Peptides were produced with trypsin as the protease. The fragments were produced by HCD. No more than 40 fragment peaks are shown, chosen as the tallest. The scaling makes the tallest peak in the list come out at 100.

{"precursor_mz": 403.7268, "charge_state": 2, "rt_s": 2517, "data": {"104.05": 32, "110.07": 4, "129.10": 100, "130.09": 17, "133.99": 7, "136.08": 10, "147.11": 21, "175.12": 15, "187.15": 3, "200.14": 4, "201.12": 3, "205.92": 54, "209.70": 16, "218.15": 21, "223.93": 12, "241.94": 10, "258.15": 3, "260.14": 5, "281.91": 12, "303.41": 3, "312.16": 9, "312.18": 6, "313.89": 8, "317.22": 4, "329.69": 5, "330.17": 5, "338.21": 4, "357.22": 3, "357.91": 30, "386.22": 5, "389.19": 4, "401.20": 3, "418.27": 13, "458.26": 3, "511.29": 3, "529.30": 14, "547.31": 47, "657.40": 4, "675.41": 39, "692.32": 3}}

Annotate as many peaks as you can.
y1 +K 147.11
y2 +A 218.15
y3 +V 317.22
y4 +T 418.27
y5 +E 547.31
y6 +K 675.41
y6²⁺ 338.21
b2 +MK 260.14
b3 +E 389.19
y1-H2O 129.10
y1-NH3 130.09
y2-H2O 200.14
y2-NH3 201.12
y5-H2O 529.30
y6-H2O 657.40
y6-NH3²⁺ 329.69
internal KE 258.15
internal ETV-H2O 312.16
internal ETV 330.17
internal ETVA 401.20
internal KETV 458.26
imm(M) 104.05

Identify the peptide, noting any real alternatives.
{"MKETVAK": "high, 99%"}